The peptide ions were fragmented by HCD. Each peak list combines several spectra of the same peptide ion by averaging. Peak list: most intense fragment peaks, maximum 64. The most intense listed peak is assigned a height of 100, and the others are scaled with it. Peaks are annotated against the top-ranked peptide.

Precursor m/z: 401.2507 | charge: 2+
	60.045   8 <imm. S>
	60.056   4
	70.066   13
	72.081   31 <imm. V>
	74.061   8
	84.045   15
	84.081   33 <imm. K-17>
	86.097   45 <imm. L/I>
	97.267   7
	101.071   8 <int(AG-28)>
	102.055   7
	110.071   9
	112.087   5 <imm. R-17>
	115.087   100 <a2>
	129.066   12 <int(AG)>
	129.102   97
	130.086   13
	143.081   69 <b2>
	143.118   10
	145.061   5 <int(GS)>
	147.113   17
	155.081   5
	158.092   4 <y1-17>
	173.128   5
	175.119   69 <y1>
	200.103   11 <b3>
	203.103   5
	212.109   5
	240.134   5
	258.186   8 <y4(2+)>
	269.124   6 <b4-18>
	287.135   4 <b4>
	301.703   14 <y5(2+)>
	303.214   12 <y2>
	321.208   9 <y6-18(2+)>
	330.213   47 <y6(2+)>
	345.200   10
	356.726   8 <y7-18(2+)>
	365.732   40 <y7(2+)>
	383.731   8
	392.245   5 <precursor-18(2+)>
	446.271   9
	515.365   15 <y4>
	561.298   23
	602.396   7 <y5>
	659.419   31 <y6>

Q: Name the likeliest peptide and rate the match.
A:
1. AAGSLVKR (prob. 99%)

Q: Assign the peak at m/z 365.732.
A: The m/z 365.732 peak is y7(2+), meaning the last 7 residues (AGSLVKR), charge 2+.

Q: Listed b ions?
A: b2, b3 and b4.

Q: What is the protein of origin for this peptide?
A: Phosphoribosylaminoimidazole-succinocarboxamide synthase (purC, P0A7D7), residues 97 to 104.

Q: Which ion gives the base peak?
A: That peak, m/z 115.087, is a2: the first 2 residues (AA), charge 1+, minus CO.